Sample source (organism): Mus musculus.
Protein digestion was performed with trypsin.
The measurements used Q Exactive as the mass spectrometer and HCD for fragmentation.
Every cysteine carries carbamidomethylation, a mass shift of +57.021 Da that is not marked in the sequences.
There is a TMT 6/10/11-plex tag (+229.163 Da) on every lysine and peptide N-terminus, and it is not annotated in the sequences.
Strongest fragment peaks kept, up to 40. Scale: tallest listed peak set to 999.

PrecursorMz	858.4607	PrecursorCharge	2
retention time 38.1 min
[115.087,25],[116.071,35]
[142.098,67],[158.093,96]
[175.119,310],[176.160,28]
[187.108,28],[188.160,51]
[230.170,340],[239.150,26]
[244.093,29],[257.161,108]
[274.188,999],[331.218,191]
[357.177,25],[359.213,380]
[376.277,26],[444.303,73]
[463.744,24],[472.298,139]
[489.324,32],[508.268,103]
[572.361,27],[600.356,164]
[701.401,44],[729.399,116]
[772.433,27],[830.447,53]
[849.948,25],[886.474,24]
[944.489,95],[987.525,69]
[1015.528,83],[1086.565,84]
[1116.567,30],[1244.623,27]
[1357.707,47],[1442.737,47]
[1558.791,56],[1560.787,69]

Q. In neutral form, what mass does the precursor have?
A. 1714.907 Da, found by subtracting 1.00728 from the m/z and multiplying the difference by 2.

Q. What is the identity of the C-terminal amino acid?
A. That is arginine (R).

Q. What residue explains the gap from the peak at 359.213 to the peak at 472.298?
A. The gap amounts to 113.085; the matching residue is leucine or isoleucine (L/I) at residue mass 113.084.

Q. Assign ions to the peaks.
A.
175.12	y1 +R
274.19	y2 +V
701.40	y6
772.43	y7 +A
886.47	y8 +N
987.53	y9 +T
1116.57	y10 +E
1244.62	y11 +Q
1357.71	y12 +L
359.21	b1 +E
472.30	b2 +L
600.36	b3 +Q
729.40	b4 +E
830.45	b5 +T
944.49	b6 +N
1015.53	b7 +A
1086.57	b8 +A
1442.74	b11 +LQD
158.09	y1-17
257.16	y2-17
331.22	a1
444.30	a2
572.36	a3
849.95	parent-17^2+
244.09	internal QD
357.18	internal LQD
230.17	whole tag

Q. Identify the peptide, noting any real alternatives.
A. ELQETNAALQDVR (confident)